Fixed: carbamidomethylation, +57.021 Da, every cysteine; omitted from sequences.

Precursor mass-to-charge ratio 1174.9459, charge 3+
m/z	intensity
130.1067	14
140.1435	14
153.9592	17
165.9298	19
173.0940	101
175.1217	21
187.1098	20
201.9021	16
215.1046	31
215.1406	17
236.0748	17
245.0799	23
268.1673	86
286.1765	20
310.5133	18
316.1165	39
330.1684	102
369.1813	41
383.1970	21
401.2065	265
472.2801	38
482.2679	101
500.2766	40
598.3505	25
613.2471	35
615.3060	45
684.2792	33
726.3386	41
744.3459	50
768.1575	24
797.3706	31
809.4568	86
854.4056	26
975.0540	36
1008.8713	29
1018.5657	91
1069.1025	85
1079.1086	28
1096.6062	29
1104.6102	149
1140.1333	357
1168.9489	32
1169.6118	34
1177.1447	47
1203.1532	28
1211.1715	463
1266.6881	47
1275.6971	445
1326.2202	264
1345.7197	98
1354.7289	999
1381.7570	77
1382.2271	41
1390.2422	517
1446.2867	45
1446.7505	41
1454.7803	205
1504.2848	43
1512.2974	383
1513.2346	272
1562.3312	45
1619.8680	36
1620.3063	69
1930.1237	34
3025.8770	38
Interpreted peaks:
* 175.12 = y1
* 598.35 = y10²⁺
* 809.46 = y13²⁺
* 975.05 = y16²⁺
* 1018.57 = y17²⁺
* 1069.10 = y18²⁺
* 1104.61 = y19²⁺
* 1140.13 = y20²⁺
* 1211.17 = y22²⁺
* 1275.70 = y23²⁺
* 1326.22 = y24²⁺
* 1354.73 = y25²⁺
* 1390.24 = y26²⁺
* 1454.78 = y27²⁺
* 1512.30 = y28²⁺
* 173.09 = b2
* 286.18 = b3
* 401.21 = b4
* 500.28 = b5
* 615.31 = b6
* 744.35 = b7
* 1266.69 = y23-H2O²⁺
* 1345.72 = y25-H2O²⁺
* 1381.76 = y26-NH3²⁺
* 268.17 = b3-H2O
* 383.20 = b4-H2O
* 482.27 = b5-H2O
* 726.34 = b7-H2O
* 797.37 = b8-H2O
* 854.41 = b9-H2O
* 472.28 = a5
* 1168.95 = precursor-H2O³⁺
* 187.11 = int DV-CO
* 215.10 = int DV
* 215.14 = int TL
* 245.08 = int DE
* 316.12 = int DEA
* 330.17 = int TLD
Peptide: ATLDVDEAGTEAAAATSFAIKFFSAQTNRHILR
Estimated probability: 0.99
Elemental formula: C155H244N44O50
Backbone bonds with an ion: 18 of 32
From protein: Kallistatin (SERPINA4, P29622)
Location: 366-398
Taxon: Homo sapiens
Measured neutral mass: 3521.816 Da

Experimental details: Organism of origin: Homo sapiens. The digestion used trypsin. For these spectra the fragmentation method was HCD.